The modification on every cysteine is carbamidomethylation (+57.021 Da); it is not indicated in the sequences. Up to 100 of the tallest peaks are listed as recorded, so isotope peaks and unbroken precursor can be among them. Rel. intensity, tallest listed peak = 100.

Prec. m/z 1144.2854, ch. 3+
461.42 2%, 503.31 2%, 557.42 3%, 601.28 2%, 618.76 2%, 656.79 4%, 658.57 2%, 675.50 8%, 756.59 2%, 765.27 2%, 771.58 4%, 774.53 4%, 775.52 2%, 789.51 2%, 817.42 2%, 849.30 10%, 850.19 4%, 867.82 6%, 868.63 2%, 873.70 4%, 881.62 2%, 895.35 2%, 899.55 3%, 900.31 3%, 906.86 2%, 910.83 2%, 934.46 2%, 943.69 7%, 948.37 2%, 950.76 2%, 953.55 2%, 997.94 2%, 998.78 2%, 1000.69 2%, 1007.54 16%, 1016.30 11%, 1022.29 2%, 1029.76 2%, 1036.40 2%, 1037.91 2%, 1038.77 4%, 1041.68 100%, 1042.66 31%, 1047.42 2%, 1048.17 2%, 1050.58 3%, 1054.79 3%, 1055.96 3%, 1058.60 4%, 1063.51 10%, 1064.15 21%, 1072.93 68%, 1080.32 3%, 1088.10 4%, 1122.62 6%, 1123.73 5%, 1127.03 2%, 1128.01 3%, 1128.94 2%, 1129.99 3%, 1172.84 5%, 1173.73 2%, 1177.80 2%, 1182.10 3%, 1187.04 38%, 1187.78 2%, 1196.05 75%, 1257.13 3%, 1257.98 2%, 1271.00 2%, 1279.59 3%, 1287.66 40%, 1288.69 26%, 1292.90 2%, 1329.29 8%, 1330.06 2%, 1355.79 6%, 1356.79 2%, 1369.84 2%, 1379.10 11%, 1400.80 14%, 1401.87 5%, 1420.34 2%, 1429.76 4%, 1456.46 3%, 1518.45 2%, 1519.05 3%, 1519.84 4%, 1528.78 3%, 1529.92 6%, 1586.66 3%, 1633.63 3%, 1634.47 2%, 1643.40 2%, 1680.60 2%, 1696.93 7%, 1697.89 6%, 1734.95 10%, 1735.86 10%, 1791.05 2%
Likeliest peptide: LLAGETPKAEMTLYDTPAQLFVPAVVTAENLK (confidence 0.90)
PTMs: none | Elemental formula: C156H252N36O48S | Precursor mass error: +6.9 ppm | Cleavages seen: 11 of 31 | Protein: Substrate-binding domain-containing protein (GFL91_19250, A0A4R0BVA6) | Protein positions: 293-324 | Neutral mass: 3429.834 Da | Order not fixed by the main ion series: L1-L13, Y14-D15, P17-A18, F21-V22, P23-A24, T27-N30, L31-K32
Fragment annotation: 675.50 = y6, 774.53 = y7, 775.52 = y7 13C, 849.30 = y16^2, 873.70 = y8, 899.55 = y17^2, 1016.30 = b19^2, 1038.77 = y19^2, 1041.68 = y10, 1042.66 = y10 13C, 1063.51 = b20-H2O^2 or y30-NH3^3, 1072.93 = b20^2, 1122.62 = y11-H2O, 1123.73 = y11-H2O 13C, 1187.04 = b22-H2O^2 or b22-NH3^2, 1196.05 = b22^2, 1287.66 = y12, 1288.69 = y12 13C, 1329.29 = b25^2, 1355.79 = b13, 1356.79 = b13 13C, 1379.10 = b26^2, 1400.80 = y13, 1401.87 = y13 13C, 1528.78 = y14, 1586.66 = b30^2, 1696.93 = y16, 1697.89 = y16 13C, 1734.95 = b16, 1735.86 = b16 13C

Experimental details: Bacteroid proteomes of near isogenic Rhizobium leguminosarum strains were compared between pea nodules (bv. viciae A34) and common bean nodules (bv. phaseoli 4292). Absolute protein abundance was measured with a Hi3 spike-in standard, using three biological replicates each run three times. Experimental condition: material: root nodule bacteroids. The protease here was trypsin. Mass spectrometer: LTQ Orbitrap. Fragmentation method: CID. Fragment masses are of low resolution, good to about 0.5 m/z.